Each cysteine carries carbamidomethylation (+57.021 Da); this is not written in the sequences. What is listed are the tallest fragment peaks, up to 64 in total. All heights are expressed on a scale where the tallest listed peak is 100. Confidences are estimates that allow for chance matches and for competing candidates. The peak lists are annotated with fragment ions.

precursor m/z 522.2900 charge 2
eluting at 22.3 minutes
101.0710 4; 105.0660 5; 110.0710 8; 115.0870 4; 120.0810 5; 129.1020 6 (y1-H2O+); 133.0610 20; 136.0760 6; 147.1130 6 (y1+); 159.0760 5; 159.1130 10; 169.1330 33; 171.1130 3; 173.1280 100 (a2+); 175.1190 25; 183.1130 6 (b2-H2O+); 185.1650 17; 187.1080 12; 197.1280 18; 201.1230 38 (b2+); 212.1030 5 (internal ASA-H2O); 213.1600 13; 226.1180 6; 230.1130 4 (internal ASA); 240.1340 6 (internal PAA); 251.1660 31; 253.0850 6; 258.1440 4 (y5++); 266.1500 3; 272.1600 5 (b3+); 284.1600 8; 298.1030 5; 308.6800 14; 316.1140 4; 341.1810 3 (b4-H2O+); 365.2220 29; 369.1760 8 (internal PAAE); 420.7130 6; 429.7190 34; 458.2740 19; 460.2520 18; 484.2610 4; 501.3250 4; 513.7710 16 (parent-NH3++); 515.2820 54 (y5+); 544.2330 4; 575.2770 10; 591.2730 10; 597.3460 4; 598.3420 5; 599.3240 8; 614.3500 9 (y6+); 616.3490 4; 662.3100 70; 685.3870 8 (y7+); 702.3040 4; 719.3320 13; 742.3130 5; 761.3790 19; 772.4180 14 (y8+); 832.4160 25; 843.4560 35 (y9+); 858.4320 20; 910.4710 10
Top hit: SIASAVPAAEK
Match confidence: confident, 99%
Also possible: none
Modified residues: none; Elemental formula: C45H78N12O16; Theoretical neutral mass: 1042.5659 Da; Intensity explained: 36%; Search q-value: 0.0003; Observed mass: 1042.565 Da; Residues whose order the peaks leave open: S1-I2, P7-E10
Looks chimeric with: VSPVSDGLDR, charge 2, m/z 522.77; its peaks: y1+ = 175.1190 | b2+ = 187.1080 | b3+ = 284.1600 | y4+ = 460.2520 | y5+ = 575.2770 | y6+ = 662.3100 | y7+ = 761.3790 | y8+ = 858.4320

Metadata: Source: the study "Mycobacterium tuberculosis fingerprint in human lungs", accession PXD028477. The study covers Homo sapiens and Mycobacterium tuberculosis H37Rv. The sample: material: exhaled breath condensate; extract: total protein, trypsin digest. Proteolysis was carried out with trypsin. MS instrument: Q Exactive HF-X.